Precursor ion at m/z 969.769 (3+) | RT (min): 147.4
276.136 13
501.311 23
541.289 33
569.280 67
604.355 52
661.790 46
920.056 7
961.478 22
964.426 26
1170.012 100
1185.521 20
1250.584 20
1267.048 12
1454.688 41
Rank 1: AGFVGHPMQMEHMGFGTMNGADGRPFK
Match confidence: fairly high
Modified residues: none
Formula: C126H187N37O35S4
Bonds covered: 9 of 26
Protein's organism: Pseudomonas putida
Neutral mass: 2906.285 Da
Order not shown by the fragments: A1-F3, G5-H6, P7-E11, G14-F15, G16-M18, N19-D22, G23-K27
Peak assignments:
276.136	b3+
541.289	a6+
569.280	b6+
604.355	y5+
661.790	b12++
961.478	y9+
1170.012	y21++
1185.521	b11+
1250.584	y12+
1267.048	y23++
1454.688	y14+

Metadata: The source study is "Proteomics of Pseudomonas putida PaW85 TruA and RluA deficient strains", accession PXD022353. The origin of the sample is Pseudomonas putida KT2440. Proteins were cut into peptides with trypsin. Instrument = LTQ Orbitrap XL.